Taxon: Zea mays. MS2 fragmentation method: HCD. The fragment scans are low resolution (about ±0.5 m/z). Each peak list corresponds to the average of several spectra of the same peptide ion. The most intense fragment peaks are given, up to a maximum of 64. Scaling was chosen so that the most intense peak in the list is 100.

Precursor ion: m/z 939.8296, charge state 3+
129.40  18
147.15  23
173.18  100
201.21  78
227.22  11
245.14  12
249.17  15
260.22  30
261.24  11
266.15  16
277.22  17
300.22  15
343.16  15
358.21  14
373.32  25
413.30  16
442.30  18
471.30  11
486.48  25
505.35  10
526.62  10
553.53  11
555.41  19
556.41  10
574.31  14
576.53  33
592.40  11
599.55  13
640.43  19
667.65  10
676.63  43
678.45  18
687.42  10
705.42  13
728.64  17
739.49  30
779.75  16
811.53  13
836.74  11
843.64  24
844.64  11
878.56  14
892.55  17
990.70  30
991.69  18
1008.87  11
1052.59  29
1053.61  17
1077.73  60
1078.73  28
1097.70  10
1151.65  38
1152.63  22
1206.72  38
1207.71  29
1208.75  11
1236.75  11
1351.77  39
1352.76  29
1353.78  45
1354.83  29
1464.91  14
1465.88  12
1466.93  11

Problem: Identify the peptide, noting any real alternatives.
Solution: TVVC[Carbamidomethyl]TIHQPSIDIFESFDELLLLK
Match confidence: 99%

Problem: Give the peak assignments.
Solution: 147.15 -> y1; 173.18 -> a2; 201.21 -> b2; 260.22 -> y2; 300.22 -> b3; 373.32 -> y3; 442.30 -> b4-H2O; 486.48 -> y4; 599.55 -> y5; 667.65 -> b12-H2O^2+; 676.63 -> b12^2+; 728.64 -> y6; 811.53 -> b7; 843.64 -> y7; 844.64 -> y7 M+1; 990.70 -> y8; 991.69 -> y8 M+1; 1077.73 -> y9; 1078.73 -> y9 M+1; 1206.72 -> y10; 1207.71 -> y10 M+1; 1236.75 -> b11; 1351.77 -> b12; 1352.76 -> b12 M+1; 1353.78 -> y11; 1354.83 -> y11 M+1; 1464.91 -> b13; 1465.88 -> b13 M+1

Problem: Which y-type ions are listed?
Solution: y1, y2, y3, y4, y5, y6, y7, y8, y9, y10 and y11.

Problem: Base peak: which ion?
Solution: The ion a2 accounts for m/z 173.18: the first 2 residues (TV), charge 1+, minus CO.

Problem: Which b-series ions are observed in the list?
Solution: b2, b3, b7, b11, b12 and b13.